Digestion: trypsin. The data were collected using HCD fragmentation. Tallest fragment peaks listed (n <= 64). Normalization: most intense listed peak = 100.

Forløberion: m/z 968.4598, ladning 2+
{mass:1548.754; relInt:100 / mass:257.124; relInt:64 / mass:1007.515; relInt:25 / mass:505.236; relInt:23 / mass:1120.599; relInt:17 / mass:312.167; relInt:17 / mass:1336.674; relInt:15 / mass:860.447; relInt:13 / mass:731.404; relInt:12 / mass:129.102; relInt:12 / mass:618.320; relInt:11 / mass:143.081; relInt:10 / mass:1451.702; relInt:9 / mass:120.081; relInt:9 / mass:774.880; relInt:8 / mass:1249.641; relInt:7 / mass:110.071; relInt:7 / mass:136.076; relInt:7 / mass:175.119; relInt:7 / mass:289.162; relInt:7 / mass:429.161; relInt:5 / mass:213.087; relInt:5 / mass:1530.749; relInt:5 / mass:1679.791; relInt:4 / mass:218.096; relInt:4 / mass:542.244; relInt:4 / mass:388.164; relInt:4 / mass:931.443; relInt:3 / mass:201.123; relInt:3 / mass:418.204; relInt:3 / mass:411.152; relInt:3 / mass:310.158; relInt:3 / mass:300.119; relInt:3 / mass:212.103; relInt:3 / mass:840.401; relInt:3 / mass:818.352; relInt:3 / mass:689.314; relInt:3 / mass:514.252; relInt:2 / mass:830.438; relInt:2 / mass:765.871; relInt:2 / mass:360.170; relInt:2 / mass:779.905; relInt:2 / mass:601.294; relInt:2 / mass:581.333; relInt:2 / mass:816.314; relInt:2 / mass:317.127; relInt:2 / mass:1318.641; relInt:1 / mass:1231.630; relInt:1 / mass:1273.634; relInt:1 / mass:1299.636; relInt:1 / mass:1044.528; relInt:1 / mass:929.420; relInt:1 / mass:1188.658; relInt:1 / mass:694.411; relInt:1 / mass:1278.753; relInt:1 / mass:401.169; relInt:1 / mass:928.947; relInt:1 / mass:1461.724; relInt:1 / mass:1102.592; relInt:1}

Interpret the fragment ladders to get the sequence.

From precursor m/z 968.4598 and charge 2+, the neutral mass comes to 1934.905 Da.

With water plus a proton (19.018) as the starting point, the y ladder from the C-terminus reads:
y1 175.119: +156.101 = R
y2 289.162: +114.043 = N
y3 418.204: +129.042 = E
y4 505.236: +87.032 = S
y5 618.320: +113.084 = L/I
y6 731.404: +113.084 = L/I
y7 860.447: +129.043 = E
y8 1007.515: +147.068 = F
y9 1120.599: +113.084 = L/I
y10 1249.641: +129.042 = E
y11 1336.674: +87.033 = S
y12 1451.702: +115.028 = D
y13 1548.754: +97.052 = P
y14 1679.791: +131.037 = M
From the last y ion up to MH+: 256.12 = tentatively Q + Q

b ions, from the N-terminus, starting at a proton (1.007):
b2 143.081: +142.074 = tentatively A + A
b3 257.124: +114.043 = N
b4 388.164: +131.040 = M
b 816.314: +428.150 = an unread stretch

From these steps alone: [142.074 Da]NMPDSELFELLSENR. Each L may be isoleucine.

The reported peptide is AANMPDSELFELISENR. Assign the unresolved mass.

The gap of 142.074 is AA, calculated 142.074.
Whole peptide: calculated 1934.904 Da, measured 1934.905.

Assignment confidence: almost certain
What each peak is: immonium F = 120.081, b2 = 143.081, y1 = 175.119, IS internal = 201.123, PD internal = 213.087, b3 = 257.124, y2 = 289.162, PDS internal = 300.119, ANM internal = 317.127, a4 = 360.170, b4 = 388.164, y3 = 418.204, PDSE internal = 429.161, y4 = 505.236, PDSEL internal = 542.244, y5-NH3 = 601.294, y5 = 618.320, PDSELF internal = 689.314, y6 = 731.404, y13-H2O++ = 765.871, y13++ = 774.880, b8 = 816.314, y14++ = 840.401, y7 = 860.447, y8 = 1007.515, y9-H2O = 1102.592, y9 = 1120.599, y10-H2O = 1231.630, y10 = 1249.641, y11 = 1336.674, y12 = 1451.702, y13-H2O = 1530.749, y13 = 1548.754, y14 = 1679.791